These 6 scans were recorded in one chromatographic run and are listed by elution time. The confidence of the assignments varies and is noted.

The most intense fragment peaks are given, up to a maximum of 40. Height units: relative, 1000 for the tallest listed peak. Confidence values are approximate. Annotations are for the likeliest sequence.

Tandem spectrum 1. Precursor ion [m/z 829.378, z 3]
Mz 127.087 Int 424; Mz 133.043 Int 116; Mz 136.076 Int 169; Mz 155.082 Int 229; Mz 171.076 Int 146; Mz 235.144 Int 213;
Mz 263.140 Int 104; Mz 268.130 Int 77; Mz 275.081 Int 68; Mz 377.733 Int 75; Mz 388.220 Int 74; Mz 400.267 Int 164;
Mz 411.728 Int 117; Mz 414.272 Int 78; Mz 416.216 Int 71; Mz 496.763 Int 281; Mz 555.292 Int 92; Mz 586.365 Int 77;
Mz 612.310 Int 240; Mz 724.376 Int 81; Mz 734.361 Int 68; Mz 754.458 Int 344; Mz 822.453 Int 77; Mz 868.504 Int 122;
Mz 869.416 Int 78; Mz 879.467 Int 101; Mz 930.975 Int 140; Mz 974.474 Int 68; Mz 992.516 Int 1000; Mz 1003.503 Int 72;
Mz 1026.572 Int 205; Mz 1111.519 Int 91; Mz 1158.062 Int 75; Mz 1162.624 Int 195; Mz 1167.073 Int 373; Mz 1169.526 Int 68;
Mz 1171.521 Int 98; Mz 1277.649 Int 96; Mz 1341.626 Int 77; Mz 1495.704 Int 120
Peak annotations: 400.267 = y3 +PRK; 586.365 = y5 +SV; 754.458 = y7 +PA; 377.733 = y7(2+); 868.504 = y8 +N; 1026.572 = y10 +SA; 974.474 = y18(2+); 263.140 = b2 +VY; 235.144 = a2; 133.043 = imm(C(cam)); 136.076 = imm(Y)
ID: VYC[Carbamidomethyl]N[Deamidated]METGETC[Carbamidomethyl]ISANPASVPRK via the M+1 peak
Confidence: uncertain
Other possibilities: VYC[Carbamidomethyl]NMETGETC[Carbamidomethyl]ISANPASVPRK via the M+2 peak (uncertain)
Taxon: Mus musculus
Observed mass: 2485.112 Da (M+1 peak)

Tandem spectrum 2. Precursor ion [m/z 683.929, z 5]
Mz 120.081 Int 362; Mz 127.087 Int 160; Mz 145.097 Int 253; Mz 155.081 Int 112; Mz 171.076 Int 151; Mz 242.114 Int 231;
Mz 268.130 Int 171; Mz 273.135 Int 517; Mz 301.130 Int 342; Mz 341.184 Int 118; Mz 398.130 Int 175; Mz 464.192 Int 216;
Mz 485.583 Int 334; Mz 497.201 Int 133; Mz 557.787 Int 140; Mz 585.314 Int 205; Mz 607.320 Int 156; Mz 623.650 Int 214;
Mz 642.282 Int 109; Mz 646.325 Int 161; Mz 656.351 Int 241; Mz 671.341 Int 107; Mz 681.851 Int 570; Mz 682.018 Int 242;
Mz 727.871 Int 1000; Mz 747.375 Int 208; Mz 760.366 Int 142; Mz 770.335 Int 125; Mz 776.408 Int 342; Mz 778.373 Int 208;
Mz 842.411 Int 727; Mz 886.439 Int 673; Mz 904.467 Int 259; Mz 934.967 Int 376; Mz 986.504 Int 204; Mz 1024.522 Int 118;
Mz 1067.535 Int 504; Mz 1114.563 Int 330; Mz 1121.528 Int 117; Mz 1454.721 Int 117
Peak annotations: -
ID: no reliable match
Observed mass: 3414.609 Da

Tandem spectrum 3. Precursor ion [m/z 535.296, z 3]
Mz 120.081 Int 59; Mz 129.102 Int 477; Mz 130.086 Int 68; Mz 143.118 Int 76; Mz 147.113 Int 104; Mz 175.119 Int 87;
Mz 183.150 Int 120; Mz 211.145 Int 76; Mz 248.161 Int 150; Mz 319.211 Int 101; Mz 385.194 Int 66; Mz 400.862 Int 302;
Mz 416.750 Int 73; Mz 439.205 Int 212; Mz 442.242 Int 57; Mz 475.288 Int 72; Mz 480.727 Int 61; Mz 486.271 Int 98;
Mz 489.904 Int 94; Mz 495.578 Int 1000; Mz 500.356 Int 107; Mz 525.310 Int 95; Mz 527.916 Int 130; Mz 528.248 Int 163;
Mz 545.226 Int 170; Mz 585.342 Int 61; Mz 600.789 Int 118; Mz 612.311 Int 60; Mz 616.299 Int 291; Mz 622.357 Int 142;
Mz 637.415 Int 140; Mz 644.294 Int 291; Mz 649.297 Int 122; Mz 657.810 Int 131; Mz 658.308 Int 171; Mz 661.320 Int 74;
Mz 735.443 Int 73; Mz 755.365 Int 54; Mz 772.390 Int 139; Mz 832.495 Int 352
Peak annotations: 147.113 = y1 +K; 248.161 = y2 +T; 475.288 = y5 +GAV; 622.357 = y6 +F; 735.443 = y7 +L; 832.495 = y8 +P; 416.750 = y8(2+); 385.194 = b3 +[Carbamyl]-RGQ; 545.226 = b4 +C[Carbamidomethyl]; 644.294 = b5 +V; 772.390 = b6 +K; 129.102 = y1-H2O; 130.086 = y1-NH3; 755.365 = b6-NH3; 616.299 = a5; 486.271 = internal-PLFGA; 585.342 = internal-PLFGAV; 120.081 = imm(F)
ID: [Carbamyl]-RGQC[Carbamidomethyl]VKPLFGAVTK
Confidence: probable
Other possibilities: n/a
Monoisotopic mass: 1602.8664 Da
Matched intensity: 44%
Cleavages seen: 9 of 13
Taxon: Mus musculus
Observed mass: 1602.866 Da
Residues the ladder does not order: R1-Q3, G10-V12

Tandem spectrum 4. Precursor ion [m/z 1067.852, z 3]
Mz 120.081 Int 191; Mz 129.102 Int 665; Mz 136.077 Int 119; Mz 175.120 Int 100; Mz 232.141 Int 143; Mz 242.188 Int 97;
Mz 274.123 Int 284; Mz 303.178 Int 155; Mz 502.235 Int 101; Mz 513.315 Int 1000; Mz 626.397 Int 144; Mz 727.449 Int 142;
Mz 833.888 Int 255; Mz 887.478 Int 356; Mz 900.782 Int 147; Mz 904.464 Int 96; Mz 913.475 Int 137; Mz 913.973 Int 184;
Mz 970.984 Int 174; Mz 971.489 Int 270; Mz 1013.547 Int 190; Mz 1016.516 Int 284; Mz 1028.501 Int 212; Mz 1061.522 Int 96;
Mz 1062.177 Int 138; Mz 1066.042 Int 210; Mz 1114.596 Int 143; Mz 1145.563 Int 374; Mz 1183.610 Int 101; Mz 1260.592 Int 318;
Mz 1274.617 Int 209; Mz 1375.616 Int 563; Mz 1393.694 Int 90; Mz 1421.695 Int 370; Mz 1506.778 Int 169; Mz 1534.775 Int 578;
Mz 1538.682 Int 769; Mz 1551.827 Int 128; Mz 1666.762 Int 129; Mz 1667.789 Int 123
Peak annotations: 175.120 = y1 +R; 232.141 = y2 +G; 303.178 = y3 +A; 513.315 = y5 +PI; 626.397 = y6 +L; 727.449 = y7 +T; 887.478 = y8 +C[Carbamidomethyl]; 1016.516 = y9 +E; 1145.563 = y10 +E; 1260.592 = y11 +D; 1375.616 = y12 +D; 1538.682 = y13 +Y; 1666.762 = y14 +K; 833.888 = y14(2+); 274.123 = b2 +IC[Carbamidomethyl]; 502.235 = b4 +LD; 1013.547 = b8; 1114.596 = b9 +T; 1274.617 = b10 +C[Carbamidomethyl]; 1421.695 = b11 +F; 1534.775 = b12 +L; 913.475 = b14(2+) +KY; 970.984 = b15(2+) +D; 1028.501 = b16(2+) +D; 904.464 = b14-H2O(2+); 1393.694 = a11; 1506.778 = a12; 1061.522 = prec-H2O(3+); 242.188 = internal-LK; 120.081 = imm(F); 136.077 = imm(Y); 913.973 = b14(2+)+i; 971.489 = b15(2+)+i
ID: IC[Carbamidomethyl]LDIRLETC[Carbamidomethyl]FLKYDDEEC[Carbamidomethyl]TLPIAGR via the M+1 peak
Confidence: secure
Other possibilities: n/a
Monoisotopic mass: 3199.5352 Da
Matched intensity: 85%
Cleavages seen: 19 of 25
Taxon: Mus musculus
Observed mass: 3200.534 Da (M+1 peak)
Residues the ladder does not order: I1-C2, L3-D4, I5-E8, P22-I23

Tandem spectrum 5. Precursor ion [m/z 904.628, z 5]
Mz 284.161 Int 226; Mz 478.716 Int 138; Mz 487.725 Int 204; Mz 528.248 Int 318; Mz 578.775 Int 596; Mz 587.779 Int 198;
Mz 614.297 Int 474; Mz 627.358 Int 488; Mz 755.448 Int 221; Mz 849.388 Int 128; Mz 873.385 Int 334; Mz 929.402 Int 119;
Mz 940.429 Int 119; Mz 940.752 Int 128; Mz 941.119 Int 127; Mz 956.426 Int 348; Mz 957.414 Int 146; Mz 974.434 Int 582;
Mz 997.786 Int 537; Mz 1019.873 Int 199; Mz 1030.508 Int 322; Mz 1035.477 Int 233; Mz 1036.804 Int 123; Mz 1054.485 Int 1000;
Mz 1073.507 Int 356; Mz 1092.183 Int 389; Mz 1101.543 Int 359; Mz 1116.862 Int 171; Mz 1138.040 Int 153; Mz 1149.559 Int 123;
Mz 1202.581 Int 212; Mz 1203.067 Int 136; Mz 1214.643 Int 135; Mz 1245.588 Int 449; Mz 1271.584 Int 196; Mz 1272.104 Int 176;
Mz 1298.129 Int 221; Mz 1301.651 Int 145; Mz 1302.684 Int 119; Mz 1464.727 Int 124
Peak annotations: 627.358 = y5; 755.448 = y6 +K; 1030.508 = y8 +C[Carbamidomethyl]D; 1101.543 = y9 +A; 1214.643 = y10 +I; 1301.651 = y11 +S; 1464.727 = y12 +Y; 1138.040 = y19(2+); 940.429 = y23(3+); 997.786 = y25(3+) +GD; 1035.477 = y26(3+) +I; 1054.485 = y27(3+) +G; 1092.183 = y28(3+) +I; 873.385 = b7; 974.434 = b8 +T; 487.725 = b8(2+); 1073.507 = b9 +V; 587.779 = b10(2+) +T; 1245.588 = b11 +A; 956.426 = b8-H2O; 957.414 = b8-NH3; 478.716 = b8-H2O(2+); 528.248 = b9-H2O(2+); 578.775 = b10-H2O(2+); 614.297 = b11-H2O(2+)
ID: [Carbamyl]-ALC[Carbamidomethyl]DRDVTVTAIGIGDMFHETHESENLYSIAC[Carbamidomethyl]DKPQQVR
Confidence: outside chance
Other possibilities: n/a
Observed mass: 4518.104 Da

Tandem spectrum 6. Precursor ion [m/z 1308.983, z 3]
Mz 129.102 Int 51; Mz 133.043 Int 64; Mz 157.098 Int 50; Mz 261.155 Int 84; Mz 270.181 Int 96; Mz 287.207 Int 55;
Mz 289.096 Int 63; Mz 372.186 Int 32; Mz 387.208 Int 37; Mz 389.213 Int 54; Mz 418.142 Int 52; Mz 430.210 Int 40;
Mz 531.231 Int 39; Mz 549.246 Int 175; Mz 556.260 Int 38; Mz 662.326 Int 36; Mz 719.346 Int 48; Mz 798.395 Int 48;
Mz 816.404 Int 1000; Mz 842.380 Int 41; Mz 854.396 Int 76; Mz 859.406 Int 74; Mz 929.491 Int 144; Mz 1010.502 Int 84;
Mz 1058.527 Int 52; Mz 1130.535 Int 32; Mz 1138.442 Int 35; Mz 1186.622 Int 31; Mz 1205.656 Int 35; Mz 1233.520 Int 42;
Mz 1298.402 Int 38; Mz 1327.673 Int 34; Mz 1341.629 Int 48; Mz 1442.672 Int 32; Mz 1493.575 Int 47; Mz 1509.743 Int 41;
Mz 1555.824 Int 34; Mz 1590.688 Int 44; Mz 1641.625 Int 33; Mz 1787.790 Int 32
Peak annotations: 261.155 = y3 +GGK; 389.213 = y4 +Q; 549.246 = y5 +C[Carbamidomethyl]; 662.326 = y6 +L; 719.346 = y7 +G; 816.404 = y8 +P; 929.491 = y9 +L; 1058.527 = y10 +E; 1590.688 = y14; 157.098 = b1 +[Carbamyl]-I; 270.181 = b2 +L; 430.210 = b3 +C[Carbamidomethyl]; 1130.535 = b10; 1341.629 = b12 +PN; 372.186 = y4-NH3; 129.102 = a1; 289.096 = internal-C[Carbamidomethyl]Q; 133.043 = imm(C(cam))
ID: [Carbamyl]-ILC[Carbamidomethyl]PGGEGFRPNPITVILEDIDEC[Carbamidomethyl]QELPGLC[Carbamidomethyl]QGGK
Confidence: uncertain
Other possibilities: n/a
Observed mass: 3923.927 Da

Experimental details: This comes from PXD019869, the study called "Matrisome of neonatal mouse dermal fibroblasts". The sample analysed here came from Mus musculus. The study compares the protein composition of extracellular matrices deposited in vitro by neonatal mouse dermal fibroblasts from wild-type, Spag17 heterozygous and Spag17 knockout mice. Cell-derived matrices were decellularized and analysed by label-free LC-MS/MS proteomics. Fibroblast-derived ECM decellularized (Triton X-100, ammonium hydroxide), solubilized in 8 M urea/DTT, deglycosylated, Lys-C/trypsin digested; nanoLC C18 120-min gradient, Orbitrap Velos Pro, data-dependent top-10 HCD. Sample details: material: extracellular matrix deposited by neonatal dermal fibroblasts; genotype: Spag17 heterozygous; extract: decellularized matrix, urea solubilized, deglycosylated, Lys-C/trypsin digest. Digestion enzyme: trypsin. Instrument for these spectra: LTQ Orbitrap Velos.